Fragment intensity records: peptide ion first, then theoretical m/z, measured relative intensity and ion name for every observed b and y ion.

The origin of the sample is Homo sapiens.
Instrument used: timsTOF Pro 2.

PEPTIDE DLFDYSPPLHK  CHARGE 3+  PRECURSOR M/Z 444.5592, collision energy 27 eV
284.172 : 57% y2
494.309 : 100% y4
552.280 : 82% y9(2+)
591.361 : 13% y5
678.393 : 27% y6
841.457 : 32% y7
956.484 : 16% y8

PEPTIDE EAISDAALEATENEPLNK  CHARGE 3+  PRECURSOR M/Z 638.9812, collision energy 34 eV
261.156 : 26% y2
314.171 : 11% b3
374.240 : 22% y3
401.203 : 22% b4
471.293 : 100% y4
516.230 : 27% b5
587.267 : 55% b6
600.335 : 25% y5
658.304 : 47% b7
700.357 : 2% y13(2+)
714.378 : 43% y6
771.388 : 62% b8
801.386 : 25% y15(2+)
843.421 : 58% y7
900.431 : 22% b9
944.468 : 23% y8
971.468 : 26% b10
1015.505 : 39% y9
1144.548 : 16% y10
1257.632 : 24% y11
1328.669 : 12% y12

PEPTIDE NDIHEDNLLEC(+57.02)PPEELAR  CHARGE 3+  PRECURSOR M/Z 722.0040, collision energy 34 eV
486.234 : 69% y8(2+)
617.325 : 51% y5
714.378 : 36% y6
811.431 : 27% y7
838.333 : 42% b7
951.417 : 42% b8
1064.501 : 100% b9
1100.504 : 13% y9
1193.543 : 28% b10

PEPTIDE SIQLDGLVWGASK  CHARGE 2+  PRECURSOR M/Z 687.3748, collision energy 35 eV
329.182 : 93% b3
442.266 : 100% b4
548.283 : 64% y5
647.351 : 57% y6
817.457 : 95% y8
826.467 : 54% b8
932.484 : 53% y9
1045.568 : 64% y10
1173.626 : 38% y11

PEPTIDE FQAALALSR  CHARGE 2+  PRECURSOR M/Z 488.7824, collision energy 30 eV
276.134 : 26% b2
347.171 : 39% b3
375.235 : 21% y3
418.208 : 33% b4
446.272 : 22% y4
531.293 : 55% b5
559.356 : 33% y5
630.393 : 41% y6
701.430 : 100% y7
829.489 : 23% y8

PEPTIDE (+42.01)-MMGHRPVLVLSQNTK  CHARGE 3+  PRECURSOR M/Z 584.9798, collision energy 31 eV
248.160 : 28% y2
305.099 : 20% b2
328.144 : 36% b5(2+)
362.203 : 51% y3
376.670 : 30% b6(2+)
426.204 : 42% b7(2+)
482.746 : 31% b8(2+)
490.262 : 29% y4
499.179 : 21% b4
532.281 : 81% b9(2+)
549.830 : 24% y10(2+)
577.294 : 51% y5
588.823 : 41% b10(2+)
627.880 : 53% y11(2+)
632.339 : 25% b11(2+)
655.280 : 36% b5
690.378 : 87% y6
696.368 : 19% b12(2+)
696.410 : 14% y12(2+)
724.920 : 100% y13(2+)
752.333 : 21% b6
753.389 : 32% b13(2+)
789.446 : 55% y7
790.440 : 58% y14(2+)
851.401 : 37% b7
902.531 : 18% y8
964.486 : 27% b8
1001.599 : 29% y9
1063.554 : 19% b9
1098.652 : 20% y10

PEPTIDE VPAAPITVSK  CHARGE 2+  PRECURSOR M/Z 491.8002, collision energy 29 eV
268.166 : 63% b3
436.255 : 47% b5
644.398 : 65% y6
715.435 : 58% y7
786.472 : 100% y8
883.525 : 35% y9

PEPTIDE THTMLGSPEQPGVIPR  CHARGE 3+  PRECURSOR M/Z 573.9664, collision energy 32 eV
239.114 : 8% b2
272.172 : 49% y2
319.703 : 63% y6(2+)
340.162 : 49% b3
385.256 : 74% y3
471.202 : 44% b4
477.721 : 16% b9(2+)
484.324 : 61% y4
541.346 : 57% y5
584.286 : 37% b5
638.398 : 100% y6
641.308 : 36% b6
668.322 : 25% b13(2+)
728.340 : 46% b7
766.457 : 50% y7
895.500 : 21% y8
954.435 : 38% b9
1082.494 : 29% b10

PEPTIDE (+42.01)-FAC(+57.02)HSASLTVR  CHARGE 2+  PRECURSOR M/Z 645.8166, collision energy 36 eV
375.235 : 52% y3
421.154 : 34% b3
488.319 : 41% y4
558.213 : 54% b4
575.351 : 37% y5
645.245 : 38% b5
646.388 : 44% y6
716.282 : 36% b6
733.420 : 100% y7
803.314 : 24% b7
870.479 : 31% y8
916.398 : 20% b8
1017.446 : 33% b9

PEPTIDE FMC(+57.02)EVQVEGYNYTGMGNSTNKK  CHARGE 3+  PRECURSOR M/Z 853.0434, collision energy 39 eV
279.116 : 61% b2
439.147 : 84% b3
519.256 : 52% y10(2+)
568.189 : 38% b4
577.330 : 37% y5
667.258 : 32% b5
748.395 : 40% y7
767.851 : 54% y14(2+)
795.316 : 39% b6
832.373 : 100% y15(2+)
879.435 : 57% y8
881.907 : 72% y16(2+)
894.385 : 42% b7
936.457 : 60% y9
945.936 : 71% y17(2+)
995.470 : 41% y18(2+)
1037.504 : 44% y10
1059.992 : 59% y19(2+)
1140.007 : 49% y20(2+)
1205.527 : 45% y21(2+)
1206.009 : 34% b21(2+)
1534.695 : 32% y14

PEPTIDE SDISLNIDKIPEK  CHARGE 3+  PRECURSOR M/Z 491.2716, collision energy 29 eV
373.208 : 73% y3
486.292 : 59% y4
578.832 : 92% y10(2+)
614.387 : 84% y5
635.374 : 87% y11(2+)
692.888 : 100% y12(2+)
729.414 : 76% y6
842.498 : 99% y7
956.541 : 57% y8

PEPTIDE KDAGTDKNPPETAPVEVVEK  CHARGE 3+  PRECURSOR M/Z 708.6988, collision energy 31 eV
400.232 : 37% y7(2+)
415.704 : 63% b8(2+)
464.230 : 76% b9(2+)
473.235 : 19% b5
474.292 : 100% y4
588.262 : 59% b6
599.322 : 76% y11(2+)
647.848 : 73% y12(2+)
663.320 : 30% b13(2+)
702.403 : 40% y6
711.847 : 45% b14(2+)
799.456 : 51% y7
830.400 : 65% b8
940.984 : 59% y18(2+)
1100.583 : 56% y10

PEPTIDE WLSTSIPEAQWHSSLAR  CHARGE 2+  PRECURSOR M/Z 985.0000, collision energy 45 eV
387.203 : 28% b3
446.272 : 44% y4
575.282 : 25% b5
670.363 : 27% y6
688.366 : 31% b6
984.501 : 22% y8
985.499 : 100% b9
1281.633 : 57% y11